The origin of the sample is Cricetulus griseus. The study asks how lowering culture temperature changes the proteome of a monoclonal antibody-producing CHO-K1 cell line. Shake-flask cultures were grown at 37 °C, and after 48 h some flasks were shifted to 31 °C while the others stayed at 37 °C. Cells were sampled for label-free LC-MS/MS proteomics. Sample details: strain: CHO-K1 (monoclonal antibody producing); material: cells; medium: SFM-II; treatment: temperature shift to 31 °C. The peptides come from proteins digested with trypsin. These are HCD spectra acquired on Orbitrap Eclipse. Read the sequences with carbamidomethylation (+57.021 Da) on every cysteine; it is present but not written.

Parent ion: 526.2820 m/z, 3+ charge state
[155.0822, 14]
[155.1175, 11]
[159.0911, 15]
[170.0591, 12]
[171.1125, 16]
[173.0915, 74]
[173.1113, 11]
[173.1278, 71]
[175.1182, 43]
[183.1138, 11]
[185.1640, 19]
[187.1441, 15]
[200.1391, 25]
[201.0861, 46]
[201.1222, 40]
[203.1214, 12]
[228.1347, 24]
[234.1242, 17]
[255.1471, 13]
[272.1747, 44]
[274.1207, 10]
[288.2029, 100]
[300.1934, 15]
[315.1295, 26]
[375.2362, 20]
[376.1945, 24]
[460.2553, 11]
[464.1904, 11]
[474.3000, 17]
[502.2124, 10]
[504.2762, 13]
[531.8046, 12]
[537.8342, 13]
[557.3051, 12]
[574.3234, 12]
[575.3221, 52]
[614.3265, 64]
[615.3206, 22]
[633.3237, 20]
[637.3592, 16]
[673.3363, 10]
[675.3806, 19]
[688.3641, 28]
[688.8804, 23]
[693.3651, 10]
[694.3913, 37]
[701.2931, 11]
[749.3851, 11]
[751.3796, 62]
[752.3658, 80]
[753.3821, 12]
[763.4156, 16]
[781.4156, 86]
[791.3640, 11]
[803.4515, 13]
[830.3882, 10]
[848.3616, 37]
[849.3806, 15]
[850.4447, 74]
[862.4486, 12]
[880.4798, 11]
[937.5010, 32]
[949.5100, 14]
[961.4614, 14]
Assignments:
175.1182: y1
288.2029: y2
460.2553: y4
557.3051: y5
614.3265: y6
751.3796: y7
376.1945: y7^2
850.4447: y8
949.5100: y9
531.8046: y10^2
575.3221: y11^2
688.8804: y13^2
201.0861: b2
315.1295: b3
693.3651: b14-NH3^2
173.0915: a2
300.1934: int(SLV)
Possible peptides:
1. AENLSLVVHGPGDIR (99%)
Modifications: none
Monoisotopic mass: 1575.8369 Da
Precursor mass error: -8.1 ppm
Explained intensity: 40%
Cleavages seen: 12 of 14
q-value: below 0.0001
Protein's organism: Cricetulus griseus
Residues the ladder does not order: A1-E2, G12-D13